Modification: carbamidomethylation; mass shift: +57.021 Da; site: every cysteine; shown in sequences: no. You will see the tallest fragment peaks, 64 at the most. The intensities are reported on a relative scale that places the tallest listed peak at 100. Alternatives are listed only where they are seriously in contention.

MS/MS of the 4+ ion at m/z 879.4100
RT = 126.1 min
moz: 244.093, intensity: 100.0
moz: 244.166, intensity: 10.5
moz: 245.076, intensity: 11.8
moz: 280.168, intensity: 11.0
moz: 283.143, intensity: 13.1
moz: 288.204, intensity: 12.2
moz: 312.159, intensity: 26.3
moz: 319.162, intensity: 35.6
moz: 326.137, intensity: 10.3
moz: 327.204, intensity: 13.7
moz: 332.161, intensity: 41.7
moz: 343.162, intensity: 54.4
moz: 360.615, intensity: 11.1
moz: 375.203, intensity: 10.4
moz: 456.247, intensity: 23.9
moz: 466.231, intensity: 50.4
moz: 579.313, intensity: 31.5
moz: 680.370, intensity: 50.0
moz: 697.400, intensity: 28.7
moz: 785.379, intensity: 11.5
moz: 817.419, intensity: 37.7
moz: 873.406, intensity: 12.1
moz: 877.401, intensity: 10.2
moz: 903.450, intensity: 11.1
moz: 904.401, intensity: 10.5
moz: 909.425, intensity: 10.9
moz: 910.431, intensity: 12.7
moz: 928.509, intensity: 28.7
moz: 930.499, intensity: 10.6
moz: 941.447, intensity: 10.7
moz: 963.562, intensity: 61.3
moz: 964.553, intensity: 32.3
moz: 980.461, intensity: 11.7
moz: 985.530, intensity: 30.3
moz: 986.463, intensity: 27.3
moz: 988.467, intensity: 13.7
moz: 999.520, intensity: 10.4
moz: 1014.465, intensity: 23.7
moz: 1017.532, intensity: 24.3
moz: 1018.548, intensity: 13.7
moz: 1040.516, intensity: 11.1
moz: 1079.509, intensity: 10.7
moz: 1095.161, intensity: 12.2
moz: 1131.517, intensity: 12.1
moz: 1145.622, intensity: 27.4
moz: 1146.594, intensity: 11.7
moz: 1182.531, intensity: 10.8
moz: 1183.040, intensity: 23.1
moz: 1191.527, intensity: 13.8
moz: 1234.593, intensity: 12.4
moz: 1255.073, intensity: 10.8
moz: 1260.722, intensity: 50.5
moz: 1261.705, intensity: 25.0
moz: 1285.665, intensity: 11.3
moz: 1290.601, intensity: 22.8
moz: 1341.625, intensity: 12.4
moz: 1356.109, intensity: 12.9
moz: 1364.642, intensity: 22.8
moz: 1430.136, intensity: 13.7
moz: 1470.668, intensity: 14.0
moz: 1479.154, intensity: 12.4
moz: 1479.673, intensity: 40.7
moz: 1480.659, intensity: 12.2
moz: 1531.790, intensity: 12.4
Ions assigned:
319.16  y3
466.23  y4
579.31  y5
680.37  y6
817.42  y7
930.50  y8
1017.53  y9
1145.62  y10
343.16  b3
999.52  y9-H2O
326.14  b3-NH3
873.41  b8-NH3
Proposed sequence: VNEVTEFAKTCVADESAENCDKSLHTLFGDK
Match confidence: 90%
Mods: only the fixed ones
Chemical formula: C148H232N40O55S2
Share of listed intensity explained: 26%
Cleavages seen: 9 of 30
Organism: Homo sapiens
Precursor neutral mass: 3513.611 Da

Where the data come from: organism=Homo sapiens. The sample: material: lymph node metastasis tissue; clinical group: metastatic melanoma; extract: tryptic peptides, SCX fractionated; method: nano-LC C18, Q Exactive top10 DDA; fraction: SCX fraction 500 mM KCl. How were the ions fragmented? By HCD.